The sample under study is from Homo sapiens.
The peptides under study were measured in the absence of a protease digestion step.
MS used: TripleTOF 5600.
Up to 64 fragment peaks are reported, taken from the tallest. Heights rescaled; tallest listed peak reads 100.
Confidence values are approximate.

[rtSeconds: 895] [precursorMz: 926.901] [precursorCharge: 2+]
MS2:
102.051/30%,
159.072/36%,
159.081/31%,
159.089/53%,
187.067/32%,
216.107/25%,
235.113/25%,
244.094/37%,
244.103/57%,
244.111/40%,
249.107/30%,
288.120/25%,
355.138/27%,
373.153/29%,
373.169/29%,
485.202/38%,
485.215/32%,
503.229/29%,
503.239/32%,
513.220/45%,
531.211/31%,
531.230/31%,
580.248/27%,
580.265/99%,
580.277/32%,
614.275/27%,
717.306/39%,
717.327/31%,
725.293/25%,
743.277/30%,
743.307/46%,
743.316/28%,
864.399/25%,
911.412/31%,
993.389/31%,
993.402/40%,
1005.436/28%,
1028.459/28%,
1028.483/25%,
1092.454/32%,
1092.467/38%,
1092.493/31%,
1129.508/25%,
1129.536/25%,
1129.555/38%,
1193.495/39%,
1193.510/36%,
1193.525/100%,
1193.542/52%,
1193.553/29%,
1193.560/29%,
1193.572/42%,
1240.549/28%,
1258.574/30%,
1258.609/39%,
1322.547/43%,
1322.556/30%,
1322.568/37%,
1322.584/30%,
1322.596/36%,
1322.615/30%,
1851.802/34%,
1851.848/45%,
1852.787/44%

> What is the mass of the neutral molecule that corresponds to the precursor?
Result 1851.787 Da; calc: (m/z − 1.00728) × 2.

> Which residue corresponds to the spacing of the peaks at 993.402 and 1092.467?
The separation is 99.065, consistent with valine (V) at residue mass 99.068.

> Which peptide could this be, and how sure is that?
TGEGWETVEM(ox)HPAYTE (0.99)

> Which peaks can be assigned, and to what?
b2 = 159.07, imm W = 159.09, internal GEG = 244.09, y2 = 249.11, b3 = 288.12, internal EGW-H2O = 355.14, internal EGW = 373.15, a5 = 503.23, b5-H2O = 513.22, b5 = 531.21, y5 = 580.27, y6 = 717.33, b7-H2O = 743.31, y8 = 993.40, y9-CH4SO = 1028.46, y9 = 1092.47, y10-CH4SO = 1129.51, y10 = 1193.51, y11-CH4SO = 1258.57, y11 = 1322.56, precursor = 1852.79

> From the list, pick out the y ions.
y2, y5, y6, y8, y9, y10 and y11.

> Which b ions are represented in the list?
b2, b3 and b5.

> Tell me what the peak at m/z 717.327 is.
m/z 717.327 represents y6, namely the last 6 residues (HPAYTE), charge 1+.

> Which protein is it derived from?
Nucleobindin-1 (NUCB1, Q02818), residues 329 to 344.